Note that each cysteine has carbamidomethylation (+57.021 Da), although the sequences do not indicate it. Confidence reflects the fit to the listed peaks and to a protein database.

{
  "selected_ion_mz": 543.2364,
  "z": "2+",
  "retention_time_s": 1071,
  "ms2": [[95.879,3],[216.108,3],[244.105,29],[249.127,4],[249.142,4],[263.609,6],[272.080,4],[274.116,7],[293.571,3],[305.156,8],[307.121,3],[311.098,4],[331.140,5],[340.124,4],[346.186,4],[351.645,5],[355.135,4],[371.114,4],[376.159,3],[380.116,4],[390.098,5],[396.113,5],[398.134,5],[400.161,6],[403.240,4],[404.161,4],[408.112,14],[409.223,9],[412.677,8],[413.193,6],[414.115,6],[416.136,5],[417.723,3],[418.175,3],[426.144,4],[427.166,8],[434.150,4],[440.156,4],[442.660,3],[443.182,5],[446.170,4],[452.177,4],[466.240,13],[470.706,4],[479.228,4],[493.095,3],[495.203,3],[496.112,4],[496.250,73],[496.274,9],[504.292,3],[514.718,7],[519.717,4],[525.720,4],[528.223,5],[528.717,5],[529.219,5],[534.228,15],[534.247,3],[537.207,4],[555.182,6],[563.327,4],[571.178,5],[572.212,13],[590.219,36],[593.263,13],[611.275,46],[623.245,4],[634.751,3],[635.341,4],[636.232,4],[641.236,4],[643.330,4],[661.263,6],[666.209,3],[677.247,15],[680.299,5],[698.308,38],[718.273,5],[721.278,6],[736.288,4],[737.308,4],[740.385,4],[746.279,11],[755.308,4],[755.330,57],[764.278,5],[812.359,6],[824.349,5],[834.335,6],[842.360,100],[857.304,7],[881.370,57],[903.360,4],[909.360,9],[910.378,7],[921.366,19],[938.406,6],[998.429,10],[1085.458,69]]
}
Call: WSDGSGSSFR
Confidence in the match: likely, 75%
Fragment annotation:
274.116 → b2
305.156 → y2-NH3
409.223 → y3
446.170 → b4
479.228 → y4-NH3
496.250 → y4
534.228 → precursor-H2O 2+
572.212 → b6-H2O
590.219 → b6
677.247 → b7
680.299 → y7-NH3
736.288 → a8
746.279 → b8-H2O
764.278 → b8
812.359 → y8
881.370 → y9-H2O
1085.458 → precursor

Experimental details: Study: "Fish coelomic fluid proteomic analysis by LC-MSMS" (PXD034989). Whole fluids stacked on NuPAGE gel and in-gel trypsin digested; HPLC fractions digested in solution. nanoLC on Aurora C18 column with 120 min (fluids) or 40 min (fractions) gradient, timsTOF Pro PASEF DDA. The protease here was trypsin. Measured on timsTOF Pro.